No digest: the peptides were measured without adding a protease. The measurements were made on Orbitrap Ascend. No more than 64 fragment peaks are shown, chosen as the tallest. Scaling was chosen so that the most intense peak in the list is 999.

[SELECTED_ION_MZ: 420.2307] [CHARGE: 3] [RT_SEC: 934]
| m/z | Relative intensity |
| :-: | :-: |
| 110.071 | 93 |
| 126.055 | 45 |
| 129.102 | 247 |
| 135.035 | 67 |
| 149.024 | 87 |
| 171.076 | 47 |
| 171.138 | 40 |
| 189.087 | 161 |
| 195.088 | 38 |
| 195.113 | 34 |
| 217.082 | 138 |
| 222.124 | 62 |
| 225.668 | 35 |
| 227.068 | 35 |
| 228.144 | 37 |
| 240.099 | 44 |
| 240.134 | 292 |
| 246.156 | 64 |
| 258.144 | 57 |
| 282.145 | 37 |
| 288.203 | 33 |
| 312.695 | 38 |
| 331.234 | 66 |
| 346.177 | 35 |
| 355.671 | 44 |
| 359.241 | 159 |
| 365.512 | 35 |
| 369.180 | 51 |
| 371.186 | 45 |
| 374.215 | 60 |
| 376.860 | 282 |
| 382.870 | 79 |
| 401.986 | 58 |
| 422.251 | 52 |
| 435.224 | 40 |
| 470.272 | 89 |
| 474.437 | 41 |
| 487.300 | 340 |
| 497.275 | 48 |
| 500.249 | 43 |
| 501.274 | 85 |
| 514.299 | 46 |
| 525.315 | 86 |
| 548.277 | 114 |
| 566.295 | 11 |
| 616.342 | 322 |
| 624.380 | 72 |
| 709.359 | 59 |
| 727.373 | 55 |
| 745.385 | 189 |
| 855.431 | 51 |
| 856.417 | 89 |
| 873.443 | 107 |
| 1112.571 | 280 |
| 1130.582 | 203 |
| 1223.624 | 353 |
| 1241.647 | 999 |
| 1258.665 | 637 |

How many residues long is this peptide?
It has 10 residues.

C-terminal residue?
Leucine or isoleucine, written L/I.

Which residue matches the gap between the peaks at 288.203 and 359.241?
For a gap of 71.038, the match is alanine (A), with residue mass 71.037.

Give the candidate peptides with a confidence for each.
1. KEKQEEQARL 0.99

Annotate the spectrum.
b2-H2O at 240.134; b2 at 258.144; y2 at 288.203; y3 at 359.241; y4-NH3 at 470.272; y4 at 487.300; b4-NH3 at 497.275; y8 2+ at 501.274; b4 at 514.299; y5 at 616.342; y6-H2O at 727.373; y6 at 745.385; y7-H2O at 855.431; y7-NH3 at 856.417; y7 at 873.443; y9-H2O at 1112.571; y9 at 1130.582

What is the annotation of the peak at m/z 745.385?
mz=745.385; ion=y6; description=the last 6 residues (EEQARL), charge 1+